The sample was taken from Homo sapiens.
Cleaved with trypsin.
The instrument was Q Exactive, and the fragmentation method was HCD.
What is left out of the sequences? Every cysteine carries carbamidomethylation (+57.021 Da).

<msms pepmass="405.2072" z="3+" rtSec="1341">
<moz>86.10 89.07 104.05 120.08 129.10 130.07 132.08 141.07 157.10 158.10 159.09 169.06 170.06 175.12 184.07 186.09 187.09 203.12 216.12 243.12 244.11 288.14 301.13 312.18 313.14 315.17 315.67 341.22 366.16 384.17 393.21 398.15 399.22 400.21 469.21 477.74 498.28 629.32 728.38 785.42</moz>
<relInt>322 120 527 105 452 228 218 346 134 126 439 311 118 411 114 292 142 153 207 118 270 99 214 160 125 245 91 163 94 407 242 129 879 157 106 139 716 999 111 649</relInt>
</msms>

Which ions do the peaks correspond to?
y1	175.12
y2	312.18
y3	399.22
y4	498.28
y5	629.32
y5++	315.17
y7	785.42
y7++	393.21
b2	186.09
y8-NH3++	477.74
b2-NH3	169.06
a2	158.10
int GV-CO	129.10
int GV	157.10
int GW-CO	216.12
int GW	244.11
int GVM	288.14
int GWG	301.13
immonium M	104.05
immonium W	159.09

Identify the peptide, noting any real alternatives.
ANGWGVMVSHR (0.99)